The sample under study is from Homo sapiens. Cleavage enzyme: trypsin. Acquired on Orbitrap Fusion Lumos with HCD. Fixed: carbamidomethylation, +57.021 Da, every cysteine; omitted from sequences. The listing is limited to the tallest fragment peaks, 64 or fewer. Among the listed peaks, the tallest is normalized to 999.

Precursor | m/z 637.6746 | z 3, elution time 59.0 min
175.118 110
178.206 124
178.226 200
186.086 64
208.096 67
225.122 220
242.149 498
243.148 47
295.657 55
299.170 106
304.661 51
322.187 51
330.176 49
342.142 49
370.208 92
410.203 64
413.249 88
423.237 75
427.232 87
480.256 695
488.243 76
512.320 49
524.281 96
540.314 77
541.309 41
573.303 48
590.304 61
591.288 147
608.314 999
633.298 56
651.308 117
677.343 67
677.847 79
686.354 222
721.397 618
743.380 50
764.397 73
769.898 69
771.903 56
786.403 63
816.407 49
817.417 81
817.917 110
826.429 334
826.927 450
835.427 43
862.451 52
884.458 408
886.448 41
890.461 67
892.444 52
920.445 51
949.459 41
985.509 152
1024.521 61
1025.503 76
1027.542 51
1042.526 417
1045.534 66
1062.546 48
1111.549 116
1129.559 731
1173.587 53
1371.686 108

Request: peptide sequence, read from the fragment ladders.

The neutral mass of the precursor (m/z 637.6746, 3+) is 1910.002 Da.

y ions: C-terminus first, starting mass water plus a proton (19.018):
y1 175.118: +156.100 = R
y2 322.187: +147.069 = F
y3 423.237: +101.050 = T
y4 480.256: +57.019 = G
y5 608.314: +128.058 = Q
y6 721.397: +113.083 = L/I
y7 884.458: +163.061 = Y
y8 985.509: +101.051 = T
y9 1042.526: +57.017 = G
y10 1129.559: +87.033 = S
y? 1371.686: +242.127 = a gap, perhaps E + L/I, or K + N
From the final y ion to the whole peptide (MH+): 539.32 = a stretch that the mass alone does not identify

Start at 1.007 (a proton) and follow the b series from the N-terminus:
b2 242.149: +241.142 = a gap, perhaps L/I + Q
b3 370.208: +128.059 = Q
b4 427.232: +57.024 = G
b5 540.314: +113.082 = L/I
b? 1027.542: +487.228 = a stretch that the mass alone does not identify

The steps fix {241.142}QGL{242.127}SGTYLQGTFR, where a mass stands for residues that they leave open. Any L could be I.

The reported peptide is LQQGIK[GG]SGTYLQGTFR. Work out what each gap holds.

241.142: LQ, 241.143 by calculation
242.127: K[GG], 242.138 by calculation
Total: 1910.001 Da calculated, 1910.002 Da from the precursor.

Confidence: confident
What each peak is: {"608.314": "y5", "1129.559": "y10", "480.256": "y4", "721.397": "y6", "242.149": "b2", "826.927": "y14-NH3(2+)", "1042.526": "y9", "884.458": "y7", "826.429": "y14-H2O(2+)", "686.354": "y11(2+)", "225.122": "b2-NH3", "985.509": "y8", "591.288": "y5-NH3", "1111.549": "y10-H2O", "175.118": "y1", "1371.686": "y11", "299.170": "internal QGI", "370.208": "b3", "413.249": "internal GIK[GG]", "427.232": "b4", "677.847": "y11-NH3(2+)", "540.314": "b5", "1025.503": "y9-NH3", "488.243": "internal K[GG]SGT", "423.237": "y3", "890.461": "y15-H2O(2+)", "677.343": "y11-H2O(2+)", "410.203": "b4-NH3", "186.086": "internal QG", "786.403": "b14-H2O(2+)", "590.304": "y5-H2O", "1024.521": "y9-H2O", "295.657": "y5-H2O(2+)", "1173.587": "b10-NH3", "304.661": "y5(2+)", "322.187": "y2", "1027.542": "b9", "330.176": "internal K[GG]S", "512.320": "a5", "835.427": "y14(2+)", "541.309": "internal QGIK[GG]"}